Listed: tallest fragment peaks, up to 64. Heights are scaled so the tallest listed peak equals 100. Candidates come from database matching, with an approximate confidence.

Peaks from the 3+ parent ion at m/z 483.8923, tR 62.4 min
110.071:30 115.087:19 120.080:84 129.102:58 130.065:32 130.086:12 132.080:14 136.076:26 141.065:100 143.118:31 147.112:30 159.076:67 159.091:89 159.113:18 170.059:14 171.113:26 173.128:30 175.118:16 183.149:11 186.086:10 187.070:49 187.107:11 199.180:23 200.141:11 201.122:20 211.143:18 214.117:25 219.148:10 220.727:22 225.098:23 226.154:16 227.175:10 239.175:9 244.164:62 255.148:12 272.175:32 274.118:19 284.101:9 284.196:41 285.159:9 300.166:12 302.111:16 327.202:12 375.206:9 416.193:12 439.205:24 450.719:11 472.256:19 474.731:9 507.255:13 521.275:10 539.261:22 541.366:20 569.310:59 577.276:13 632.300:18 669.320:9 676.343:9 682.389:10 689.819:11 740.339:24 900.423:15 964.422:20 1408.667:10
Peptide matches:
* ADWLSHYWM(+15.99)PK | good, 95%
Modified residues: oxidation on M9 | Elemental formula: C69H92N16O17S | Calculated mass: 1448.6547 Da | Error: +0.3 ppm | Matched intensity: 38% | Cleavages seen: 9 of 10 | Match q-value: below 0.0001 | Source protein: Asparagine synthetase [glutamine-hydrolyzing] (ASNS, P08243) | Protein positions: 530-540 | Taxon: Homo sapiens
Identified fragments: y1 (147.112) | y2 (244.164) | y4 (577.276) | y5 (740.339) | y6++ (439.205) | y7 (964.422) | y8++ (539.261) | y9++ (632.300) | y10++ (689.819) | b2 (187.070) | y1-H2O (129.102) | y1-NH3 (130.086) | y2-H2O (226.154) | y3-CH4SO (327.202) | y5-CH4SO (676.343) | a2 (159.076) | immonium H (110.071) | immonium Y (136.076) | immonium W (159.091)

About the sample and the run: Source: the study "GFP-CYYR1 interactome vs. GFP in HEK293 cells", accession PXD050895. Sample organism: Homo sapiens. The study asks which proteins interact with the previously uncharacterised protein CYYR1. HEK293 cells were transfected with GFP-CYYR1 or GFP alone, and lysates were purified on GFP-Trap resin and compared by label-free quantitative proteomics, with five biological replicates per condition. The proteins were cleaved with trypsin. Fragmentation was carried out by HCD, with Q Exactive HF-X as the instrument.